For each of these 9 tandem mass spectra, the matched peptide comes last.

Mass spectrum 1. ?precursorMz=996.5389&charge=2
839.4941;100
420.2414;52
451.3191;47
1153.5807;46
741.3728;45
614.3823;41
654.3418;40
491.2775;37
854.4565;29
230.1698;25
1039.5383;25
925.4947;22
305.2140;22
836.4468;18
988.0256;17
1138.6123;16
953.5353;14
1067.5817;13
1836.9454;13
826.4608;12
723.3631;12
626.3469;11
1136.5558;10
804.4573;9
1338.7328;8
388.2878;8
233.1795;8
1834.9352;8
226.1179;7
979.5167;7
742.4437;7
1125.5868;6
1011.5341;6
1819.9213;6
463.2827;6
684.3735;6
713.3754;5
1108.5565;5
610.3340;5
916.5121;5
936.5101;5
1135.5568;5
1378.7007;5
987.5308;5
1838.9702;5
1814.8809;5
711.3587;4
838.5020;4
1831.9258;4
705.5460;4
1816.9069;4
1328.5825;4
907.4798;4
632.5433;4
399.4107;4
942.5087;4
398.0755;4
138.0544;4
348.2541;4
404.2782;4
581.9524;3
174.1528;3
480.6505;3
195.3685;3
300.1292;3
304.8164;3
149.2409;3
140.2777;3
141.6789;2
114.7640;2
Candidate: [TMTpro]-DAYSLANNPQYK[TMTpro] (99%)
Modified residues: a TMTpro tag on the N-terminus and a TMTpro tag on K12
Precursor mass error: +1.2 ppm
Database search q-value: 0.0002
Source protein: Calpain-7 (Capn7, Q9R1S8)
Residues: 562-573
Annotation:
int PQ: 226.1179
int ANN: 300.1292
cleaved tag: 305.2140
b1: 420.2414
y1: 451.3191
a2: 463.2827
b2: 491.2775
y2: 614.3823
b3: 654.3418
a4: 713.3754
b4-H2O: 723.3631
b4: 741.3728
y3: 742.4437
a5: 826.4608
b5-H2O: 836.4468
y4: 839.4941
b5: 854.4565
b6-H2O: 907.4798
b6: 925.4947
y5-NH3: 936.5101
y5: 953.5353
precursor-H2O++: 987.5308
precursor-NH3++: 988.0256
b7: 1039.5383
y6: 1067.5817
a8: 1125.5868
b8-NH3: 1136.5558
y7: 1138.6123
b8: 1153.5807
y9: 1338.7328
b10: 1378.7007

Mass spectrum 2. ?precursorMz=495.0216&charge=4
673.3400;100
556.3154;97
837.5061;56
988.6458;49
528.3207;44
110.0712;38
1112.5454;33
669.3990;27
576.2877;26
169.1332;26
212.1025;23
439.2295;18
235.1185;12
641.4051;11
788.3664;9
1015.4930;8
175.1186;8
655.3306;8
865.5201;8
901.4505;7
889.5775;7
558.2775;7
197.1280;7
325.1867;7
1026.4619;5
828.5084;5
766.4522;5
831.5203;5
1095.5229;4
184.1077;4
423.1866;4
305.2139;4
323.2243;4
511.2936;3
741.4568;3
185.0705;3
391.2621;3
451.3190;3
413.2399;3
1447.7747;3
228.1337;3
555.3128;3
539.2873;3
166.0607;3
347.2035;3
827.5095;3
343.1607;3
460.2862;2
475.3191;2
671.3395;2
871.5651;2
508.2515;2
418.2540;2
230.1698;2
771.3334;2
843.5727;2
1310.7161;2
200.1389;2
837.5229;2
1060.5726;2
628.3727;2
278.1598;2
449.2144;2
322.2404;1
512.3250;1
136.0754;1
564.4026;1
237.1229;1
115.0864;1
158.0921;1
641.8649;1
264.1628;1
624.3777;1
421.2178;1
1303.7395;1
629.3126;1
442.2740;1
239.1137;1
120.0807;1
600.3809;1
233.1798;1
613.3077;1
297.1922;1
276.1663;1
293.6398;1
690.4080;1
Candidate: [TMTpro]-NHLPVPNLDPHTYR (99%)
Modified residues: a TMTpro tag on the N-terminus
Precursor mass error: +1.0 ppm
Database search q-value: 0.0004
Source protein: Sulfite oxidase, mitochondrial (Suox, Q8R086)
Residues: 219-232
Annotation:
imm. H: 110.0712
imm. Y: 136.0754
y1-NH3: 158.0921
int PV-CO: 169.1332
y1: 175.1186
int PN-CO: 184.1077
int PV: 197.1280
int NL-CO: 200.1389
int PN: 212.1025
int NL: 228.1337
int PH: 235.1185
int HT: 239.1137
cleaved tag: 305.2139
int PNL: 325.1867
int NLD: 343.1607
a1: 391.2621
y3-H2O: 421.2178
y3: 439.2295
y8++: 508.2515
a2: 528.3207
b2-NH3: 539.2873
b2: 556.3154
y4-H2O: 558.2775
y4: 576.2877
a3: 641.4051
y5-H2O: 655.3306
b3: 669.3990
y5: 673.3400
b4: 766.4522
y6-NH3: 771.3334
y6: 788.3664
a5: 837.5229
b5: 865.5201
y7: 901.4505
y8: 1015.4930
y9-NH3: 1095.5229
y9: 1112.5454

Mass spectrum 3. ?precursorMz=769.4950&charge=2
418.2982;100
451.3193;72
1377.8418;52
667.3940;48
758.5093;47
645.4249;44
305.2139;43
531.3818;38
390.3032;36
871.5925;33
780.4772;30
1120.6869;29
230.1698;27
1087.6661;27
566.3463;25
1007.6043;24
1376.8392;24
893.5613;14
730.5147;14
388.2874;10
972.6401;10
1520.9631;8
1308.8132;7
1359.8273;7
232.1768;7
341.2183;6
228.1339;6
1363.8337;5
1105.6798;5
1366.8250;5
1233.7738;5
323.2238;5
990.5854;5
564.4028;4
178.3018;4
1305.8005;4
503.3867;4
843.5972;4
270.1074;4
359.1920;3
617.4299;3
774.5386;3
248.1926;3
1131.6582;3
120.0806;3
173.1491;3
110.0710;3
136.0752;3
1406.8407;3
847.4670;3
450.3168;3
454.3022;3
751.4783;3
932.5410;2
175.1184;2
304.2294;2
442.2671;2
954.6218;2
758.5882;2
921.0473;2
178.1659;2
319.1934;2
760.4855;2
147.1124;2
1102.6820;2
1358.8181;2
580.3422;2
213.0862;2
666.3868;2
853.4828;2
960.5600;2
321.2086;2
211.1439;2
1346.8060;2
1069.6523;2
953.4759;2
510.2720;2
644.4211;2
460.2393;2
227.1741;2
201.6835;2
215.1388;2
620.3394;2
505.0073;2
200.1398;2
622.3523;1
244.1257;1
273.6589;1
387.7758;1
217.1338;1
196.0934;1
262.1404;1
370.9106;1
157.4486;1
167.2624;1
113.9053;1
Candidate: [TMTpro]-IINLLTDK[TMTpro] (99%)
Modified residues: a TMTpro tag on the N-terminus and a TMTpro tag on K8
Precursor mass error: +1.2 ppm
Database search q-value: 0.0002
Source protein: Lipopolysaccharide-responsive and beige-like anchor protein (Lrba, Q9ESE1)
Residues: 1961-1968
Annotation:
int IN-CO: 200.1398
int LT: 215.1388
int LL: 227.1741
int IN: 228.1339
cleaved tag: 305.2139
int INL: 341.2183
a1: 390.3032
b1: 418.2982
int NLLT: 442.2671
y1: 451.3193
int INLL: 454.3022
a2: 503.3867
b2: 531.3818
y2: 566.3463
a3: 617.4299
b3: 645.4249
y3: 667.3940
a4: 730.5147
b4: 758.5093
precursor-H2O++: 760.4855
y4: 780.4772
a5: 843.5972
b5: 871.5925
y5: 893.5613
b6-H2O: 954.6218
b6: 972.6401
y6-NH3: 990.5854
y6: 1007.6043
b7-H2O: 1069.6523
b7: 1087.6661
y7-H2O: 1102.6820
y7: 1120.6869

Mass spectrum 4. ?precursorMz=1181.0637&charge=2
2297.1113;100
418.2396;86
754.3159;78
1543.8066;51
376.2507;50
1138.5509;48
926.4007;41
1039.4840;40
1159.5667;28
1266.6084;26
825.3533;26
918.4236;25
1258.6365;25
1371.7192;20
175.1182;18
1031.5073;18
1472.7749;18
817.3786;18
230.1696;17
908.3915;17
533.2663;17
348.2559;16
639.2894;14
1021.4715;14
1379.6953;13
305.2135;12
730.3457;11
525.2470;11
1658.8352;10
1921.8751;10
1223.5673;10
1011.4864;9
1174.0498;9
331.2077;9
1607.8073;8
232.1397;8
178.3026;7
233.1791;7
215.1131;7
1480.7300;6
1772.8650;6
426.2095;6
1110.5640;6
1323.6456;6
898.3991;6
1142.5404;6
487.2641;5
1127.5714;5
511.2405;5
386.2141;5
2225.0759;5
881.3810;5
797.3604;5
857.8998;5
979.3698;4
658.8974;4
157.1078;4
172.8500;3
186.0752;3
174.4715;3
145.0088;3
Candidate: [+304.2071]-AC[+45.9877]NDATLVQITSNM[+15.9949]DSVGR (90%)
Source protein: Guanine nucleotide-binding protein subunit beta-4 (Gnb4, P29387)
Residues: 24-42
Annotation:
y1-H2O: 157.1078
y1: 175.1182
y2-NH3: 215.1131
y2: 232.1397
cleaved tag: 305.2135
y3: 331.2077
a1: 348.2559
b1: 376.2507
y4: 418.2396
b2: 525.2470
y5: 533.2663
b3: 639.2894
y7-CH4SO: 730.3457
b4: 754.3159
a5: 797.3604
y8-CH4SO: 817.3786
b5: 825.3533
y8: 881.3810
a6: 898.3991
b6-H2O: 908.3915
y9-CH4SO: 918.4236
b6: 926.4007
a7: 1011.4864
b7-H2O: 1021.4715
y10-CH4SO: 1031.5073
b7: 1039.4840
a8: 1110.5640
b8: 1138.5509
y11-CH4SO: 1159.5667
y11: 1223.5673
y12-CH4SO: 1258.6365
b9: 1266.6084
y13-CH4SO: 1371.7192
b10: 1379.6953
y14-CH4SO: 1472.7749
b11: 1480.7300
y15-CH4SO: 1543.8066
y15: 1607.8073
y16-CH4SO: 1658.8352
y17-CH4SO: 1772.8650
y18-CH4SO: 1921.8751

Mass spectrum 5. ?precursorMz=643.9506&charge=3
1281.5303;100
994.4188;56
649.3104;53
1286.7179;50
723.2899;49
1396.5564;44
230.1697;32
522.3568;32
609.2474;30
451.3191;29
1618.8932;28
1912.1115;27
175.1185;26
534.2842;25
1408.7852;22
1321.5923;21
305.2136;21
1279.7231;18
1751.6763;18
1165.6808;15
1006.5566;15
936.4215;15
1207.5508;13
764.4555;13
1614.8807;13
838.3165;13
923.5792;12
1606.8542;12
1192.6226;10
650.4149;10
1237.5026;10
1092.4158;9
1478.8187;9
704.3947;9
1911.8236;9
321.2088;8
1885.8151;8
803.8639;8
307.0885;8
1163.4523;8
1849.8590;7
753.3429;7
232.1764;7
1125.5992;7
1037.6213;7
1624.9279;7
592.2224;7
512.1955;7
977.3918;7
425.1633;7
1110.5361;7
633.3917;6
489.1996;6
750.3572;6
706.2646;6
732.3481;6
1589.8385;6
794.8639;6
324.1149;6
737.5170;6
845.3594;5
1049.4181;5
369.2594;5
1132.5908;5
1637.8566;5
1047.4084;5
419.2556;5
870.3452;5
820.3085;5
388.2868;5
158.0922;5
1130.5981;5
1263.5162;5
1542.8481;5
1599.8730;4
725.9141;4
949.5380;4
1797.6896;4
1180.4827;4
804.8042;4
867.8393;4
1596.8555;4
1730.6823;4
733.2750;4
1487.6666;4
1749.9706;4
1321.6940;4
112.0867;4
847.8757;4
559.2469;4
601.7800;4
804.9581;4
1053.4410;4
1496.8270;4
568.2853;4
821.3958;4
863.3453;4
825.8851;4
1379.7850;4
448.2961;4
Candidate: [+304.2071]-NDDTADRDNPSTC[+45.9877]R (90%)
Source protein: UDP-N-acetylhexosamine pyrophosphorylase-like protein 1 (Uap1l1, Q3TW96)
Residues: 411-424
Annotation:
imm. R-NH3: 112.0867
y1-NH3: 158.0922
y1: 175.1185
cleaved tag: 305.2136
y2-NH3: 307.0885
y2: 324.1149
b1: 419.2556
y3: 425.1633
y8-NH3++: 489.1996
y4: 512.1955
b2: 534.2842
y5-NH3: 592.2224
y5: 609.2474
b3: 649.3104
y6-NH3: 706.2646
y6: 723.2899
b4-H2O: 732.3481
b4: 750.3572
b11++: 753.3429
b12-H2O++: 794.8639
b12++: 803.8639
y7-H2O: 820.3085
b5: 821.3958
y7: 838.3165
b6: 936.4215
y8-NH3: 977.3918
y8: 994.4188
y9-NH3: 1092.4158
y10-NH3: 1163.4523
y10: 1180.4827
b8: 1207.5508
y11-H2O: 1263.5162
y11: 1281.5303
b9: 1321.5923
y12: 1396.5564
b11-H2O: 1487.6666

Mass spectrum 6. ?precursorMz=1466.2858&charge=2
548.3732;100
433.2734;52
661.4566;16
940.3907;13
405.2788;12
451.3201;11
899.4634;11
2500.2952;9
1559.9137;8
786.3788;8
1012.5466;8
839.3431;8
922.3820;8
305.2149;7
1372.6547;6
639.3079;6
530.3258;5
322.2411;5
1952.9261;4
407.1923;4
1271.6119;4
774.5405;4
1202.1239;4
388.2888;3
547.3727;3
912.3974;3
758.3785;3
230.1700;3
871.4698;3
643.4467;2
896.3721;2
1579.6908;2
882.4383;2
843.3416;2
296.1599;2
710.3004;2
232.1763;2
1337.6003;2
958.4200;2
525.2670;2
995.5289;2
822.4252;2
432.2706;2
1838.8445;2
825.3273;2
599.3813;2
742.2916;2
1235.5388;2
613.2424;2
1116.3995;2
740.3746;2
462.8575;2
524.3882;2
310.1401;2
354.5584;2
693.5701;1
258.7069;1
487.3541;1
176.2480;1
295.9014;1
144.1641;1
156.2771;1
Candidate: [TMTpro]-QPPPDSSEETPPTTQNFIIPK[TMTpro] (90%)
Modified residues: a TMTpro tag on the N-terminus and a TMTpro tag on K21
Precursor mass error: +1.6 ppm
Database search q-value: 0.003
Source protein: Serine/threonine-protein phosphatase 2A activator (Ptpa, P58389)
Residues: 7-27
Annotation:
int TPP: 296.1599
cleaved tag: 305.2149
int PPD: 310.1401
a1: 405.2788
int PPPD: 407.1923
b1: 433.2734
y1: 451.3201
int PPTTQ: 525.2670
b2: 530.3258
y2: 548.3732
a3: 599.3813
int PPDSSE: 613.2424
int PPTTQN: 639.3079
y3-H2O: 643.4467
y3: 661.4566
y4: 774.5405
b5-NH3: 822.4252
b9: 1271.6119
b10: 1372.6547
y11: 1559.9137

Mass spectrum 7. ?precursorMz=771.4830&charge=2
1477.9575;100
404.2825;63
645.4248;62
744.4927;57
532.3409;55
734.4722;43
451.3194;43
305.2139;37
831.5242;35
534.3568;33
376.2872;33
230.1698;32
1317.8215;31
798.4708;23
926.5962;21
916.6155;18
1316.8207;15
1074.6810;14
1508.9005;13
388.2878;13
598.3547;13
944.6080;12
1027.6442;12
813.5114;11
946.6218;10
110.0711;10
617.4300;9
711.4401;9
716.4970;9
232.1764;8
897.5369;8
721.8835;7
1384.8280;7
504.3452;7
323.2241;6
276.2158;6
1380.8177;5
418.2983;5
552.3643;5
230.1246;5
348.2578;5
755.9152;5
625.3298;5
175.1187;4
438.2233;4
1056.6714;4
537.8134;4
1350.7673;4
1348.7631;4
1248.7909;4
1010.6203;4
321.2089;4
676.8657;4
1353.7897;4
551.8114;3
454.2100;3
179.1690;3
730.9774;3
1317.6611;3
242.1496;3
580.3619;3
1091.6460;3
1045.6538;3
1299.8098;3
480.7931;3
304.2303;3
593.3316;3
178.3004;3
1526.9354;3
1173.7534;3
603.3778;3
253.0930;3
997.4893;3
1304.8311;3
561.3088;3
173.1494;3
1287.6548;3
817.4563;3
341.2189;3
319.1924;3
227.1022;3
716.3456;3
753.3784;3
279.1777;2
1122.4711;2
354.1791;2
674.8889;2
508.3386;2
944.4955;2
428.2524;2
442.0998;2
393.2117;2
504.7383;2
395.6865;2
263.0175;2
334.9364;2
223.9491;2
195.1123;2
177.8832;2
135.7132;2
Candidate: [TMTpro]-VQLVSIM[Oxidation]K[TMTpro] (99%)
Modified residues: a TMTpro tag on the N-terminus, oxidation on M7 and a TMTpro tag on K8
Precursor mass error: +0.4 ppm
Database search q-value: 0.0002
Source protein: Neurochondrin (Ncdn, Q9Z0E0)
Residues: 362-369
Annotation:
int QL: 242.1496
cleaved tag: 305.2139
int QLV: 341.2189
a1: 376.2872
b1: 404.2825
int QLVS: 428.2524
y1: 451.3194
a2: 504.3452
b2: 532.3409
y2-CH4SO: 534.3568
y2: 598.3547
a3: 617.4300
b3: 645.4248
y3: 711.4401
a4: 716.4970
y4-CH4SO: 734.4722
b4: 744.4927
y4: 798.4708
b5-H2O: 813.5114
b5: 831.5242
y5: 897.5369
a6: 916.6155
b6-H2O: 926.5962
b6: 944.6080
y6-CH4SO: 946.6218
y6: 1010.6203
b7-CH4SO: 1027.6442
y7-CH4SO: 1074.6810
b7: 1091.6460

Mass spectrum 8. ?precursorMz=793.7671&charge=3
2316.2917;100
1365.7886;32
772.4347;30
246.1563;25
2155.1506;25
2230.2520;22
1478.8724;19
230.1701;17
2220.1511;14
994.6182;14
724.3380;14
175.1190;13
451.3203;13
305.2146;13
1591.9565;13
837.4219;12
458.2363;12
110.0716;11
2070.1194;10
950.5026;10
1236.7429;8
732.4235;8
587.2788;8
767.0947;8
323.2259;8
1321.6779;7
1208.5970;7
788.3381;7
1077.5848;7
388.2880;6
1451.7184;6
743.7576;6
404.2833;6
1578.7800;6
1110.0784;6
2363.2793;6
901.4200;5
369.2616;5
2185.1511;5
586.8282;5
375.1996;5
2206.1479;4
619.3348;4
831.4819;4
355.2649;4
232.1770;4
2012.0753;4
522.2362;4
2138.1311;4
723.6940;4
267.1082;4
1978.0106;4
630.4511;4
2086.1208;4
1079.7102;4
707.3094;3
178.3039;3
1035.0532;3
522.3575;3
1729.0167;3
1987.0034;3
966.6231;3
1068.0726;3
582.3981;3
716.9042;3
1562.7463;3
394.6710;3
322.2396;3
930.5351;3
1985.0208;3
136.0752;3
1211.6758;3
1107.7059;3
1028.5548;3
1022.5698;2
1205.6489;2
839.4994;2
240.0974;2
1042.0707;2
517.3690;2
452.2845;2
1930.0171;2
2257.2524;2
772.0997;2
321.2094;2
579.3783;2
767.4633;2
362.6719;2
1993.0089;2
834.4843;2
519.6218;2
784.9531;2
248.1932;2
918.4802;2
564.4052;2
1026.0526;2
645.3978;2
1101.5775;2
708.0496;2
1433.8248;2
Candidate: [TMTpro]-K[TMTpro]QELEEILHEM[Oxidation]EAR (99%)
Modified residues: a TMTpro tag on the N-terminus, a TMTpro tag on K1 and oxidation on M11
Precursor mass error: +1.4 ppm
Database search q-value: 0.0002
Source protein: Myosin-11 (Myh11, O08638)
Residues: 917-930
Annotation:
imm. H: 110.0716
y1: 175.1190
y2: 246.1563
cleaved tag: 305.2146
y6-CH4SO++: 362.6719
b1++: 369.2616
y3: 375.1996
y6++: 394.6710
y4-CH4SO: 458.2363
y4: 522.2362
y5-CH4SO: 587.2788
y6-CH4SO: 724.3380
precursor-CH4SO+++: 772.4347
y6: 788.3381
y7-CH4SO: 837.4219
y7: 901.4200
y8-CH4SO: 950.5026
a3: 966.6231
b3: 994.6182
a4: 1079.7102
b4: 1107.7059
y10-CH4SO: 1208.5970
b5: 1236.7429
y11-CH4SO: 1321.6779
b6: 1365.7886
b7: 1478.8724
y13-CH4SO: 1578.7800
b8: 1591.9565
b9: 1729.0167

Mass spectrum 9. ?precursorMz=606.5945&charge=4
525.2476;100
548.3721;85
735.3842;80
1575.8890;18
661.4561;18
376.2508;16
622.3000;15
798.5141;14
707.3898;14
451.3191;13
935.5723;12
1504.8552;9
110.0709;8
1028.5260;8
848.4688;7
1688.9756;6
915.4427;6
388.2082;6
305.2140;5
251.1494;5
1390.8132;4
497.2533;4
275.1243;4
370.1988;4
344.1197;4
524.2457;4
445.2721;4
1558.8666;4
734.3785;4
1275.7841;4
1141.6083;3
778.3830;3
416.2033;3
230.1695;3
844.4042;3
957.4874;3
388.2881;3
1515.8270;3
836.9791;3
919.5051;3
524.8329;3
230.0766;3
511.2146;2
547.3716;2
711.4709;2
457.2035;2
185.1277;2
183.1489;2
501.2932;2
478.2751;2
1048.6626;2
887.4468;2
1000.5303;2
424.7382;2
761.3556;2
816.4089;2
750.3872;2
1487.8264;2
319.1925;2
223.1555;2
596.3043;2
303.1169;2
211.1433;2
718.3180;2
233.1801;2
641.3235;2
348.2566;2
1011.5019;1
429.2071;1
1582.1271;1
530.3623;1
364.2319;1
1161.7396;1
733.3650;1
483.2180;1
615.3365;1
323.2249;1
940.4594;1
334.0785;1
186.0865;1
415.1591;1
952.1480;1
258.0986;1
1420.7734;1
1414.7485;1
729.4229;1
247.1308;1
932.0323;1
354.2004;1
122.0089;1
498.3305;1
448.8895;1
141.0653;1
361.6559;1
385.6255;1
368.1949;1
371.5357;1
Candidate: [+304.2071]-AC[+45.9877]PLLANDNILHHLPK[+304.2071] (90%)
Source protein: Arylacetamide deacetylase (Aadac, Q99PG0)
Residues: 318-333
Annotation:
imm. H: 110.0709
int PL-CO: 183.1489
int LA: 185.1277
int AN: 186.0865
int PL: 211.1433
int LH-CO: 223.1555
int ND: 230.0766
int HH-CO: 247.1308
int LH: 251.1494
int HH: 275.1243
cleaved tag: 305.2140
int NDN: 344.1197
a1: 348.2566
int ILH: 364.2319
b1: 376.2508
int LHH: 388.2082
int ANDN: 415.1591
y1: 451.3191
int NDNI: 457.2035
int NILH: 478.2751
a2: 497.2533
int ILHH: 501.2932
y6++: 524.8329
b2: 525.2476
y2-H2O: 530.3623
y2: 548.3721
b3: 622.3000
y3: 661.4561
a4: 707.3898
b4: 735.3842
y4: 798.5141
b5: 848.4688
b6: 919.5051
y5: 935.5723
y6: 1048.6626
y7: 1161.7396
y8: 1275.7841
y9: 1390.8132
y10-NH3: 1487.8264
y10: 1504.8552
y11-NH3: 1558.8666
y11: 1575.8890
y12: 1688.9756

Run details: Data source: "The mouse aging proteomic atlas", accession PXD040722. Sampled organism(s): Mus musculus. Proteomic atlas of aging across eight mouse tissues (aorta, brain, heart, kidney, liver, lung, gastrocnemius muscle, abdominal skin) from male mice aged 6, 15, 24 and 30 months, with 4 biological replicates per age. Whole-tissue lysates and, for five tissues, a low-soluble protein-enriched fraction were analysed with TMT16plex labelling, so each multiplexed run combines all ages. The digesting enzyme was trypsin. Measured on Orbitrap Fusion Lumos.